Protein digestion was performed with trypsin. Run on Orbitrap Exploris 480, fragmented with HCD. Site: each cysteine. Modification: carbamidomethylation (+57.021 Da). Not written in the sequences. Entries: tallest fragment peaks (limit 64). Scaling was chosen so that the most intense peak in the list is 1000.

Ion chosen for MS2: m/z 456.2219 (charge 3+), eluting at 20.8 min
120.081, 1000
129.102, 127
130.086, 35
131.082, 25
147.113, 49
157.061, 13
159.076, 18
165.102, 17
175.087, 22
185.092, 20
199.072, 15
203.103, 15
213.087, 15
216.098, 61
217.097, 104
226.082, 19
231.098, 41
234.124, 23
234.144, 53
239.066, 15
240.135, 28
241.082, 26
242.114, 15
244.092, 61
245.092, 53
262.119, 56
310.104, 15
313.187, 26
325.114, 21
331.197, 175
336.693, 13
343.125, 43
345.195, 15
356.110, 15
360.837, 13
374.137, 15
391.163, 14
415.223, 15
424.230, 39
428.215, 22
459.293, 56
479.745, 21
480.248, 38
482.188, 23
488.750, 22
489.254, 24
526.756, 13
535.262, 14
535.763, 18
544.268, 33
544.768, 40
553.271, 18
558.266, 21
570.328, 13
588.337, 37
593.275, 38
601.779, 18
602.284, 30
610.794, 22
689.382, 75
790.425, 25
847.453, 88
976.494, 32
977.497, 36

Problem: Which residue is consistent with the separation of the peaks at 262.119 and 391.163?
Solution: The gap comes to 129.044. The residue that fits is glutamate (E), residue mass 129.043.

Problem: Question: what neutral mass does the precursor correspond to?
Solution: The value is 1365.644 Da, the product of (m/z − 1.00728) and 3.

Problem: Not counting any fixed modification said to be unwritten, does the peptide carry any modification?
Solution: No reportable modification.

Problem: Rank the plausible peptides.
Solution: FNEEGTTEKPSK (confidence 99%)

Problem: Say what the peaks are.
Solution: 120.081 imm. F | 129.102 y1-H2O+ | 130.086 y1-NH3+ | 131.082 internal GT-CO | 147.113 y1+ | 159.076 internal GT | 185.092 internal PS | 203.103 internal TT | 213.087 internal TE-H2O | 216.098 internal NE-CO | 226.082 internal NE-H2O | 231.098 internal TE | 234.124 a2+ | 234.144 y2+ | 244.092 internal NE | 245.092 b2-NH3+ | 262.119 b2+ | 313.187 y3-H2O+ | 331.197 y3+ | 345.195 y6++ | 374.137 b3-NH3+ | 391.163 b3+ | 415.223 y8-H2O++ | 424.230 y8++ | 459.293 y4+ | 479.745 y9-H2O++ | 488.750 y9++ | 489.254 y9++ iso1 | 544.268 y10-H2O++ | 544.768 y10-H2O++ iso1 | 553.271 y10++ | 570.328 y5-H2O+ | 588.337 y5+ | 689.382 y6+ | 790.425 y7+ | 847.453 y8+ | 976.494 y9+ | 977.497 y9+ iso1

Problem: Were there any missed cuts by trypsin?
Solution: The peptide contains none.

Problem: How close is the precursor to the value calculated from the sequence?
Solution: Error +1.9 ppm vs. calculated m/z 456.2210.

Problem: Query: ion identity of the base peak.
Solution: The annotation at m/z 120.081 is imm. F, which stands for the immonium ion of phenylalanine.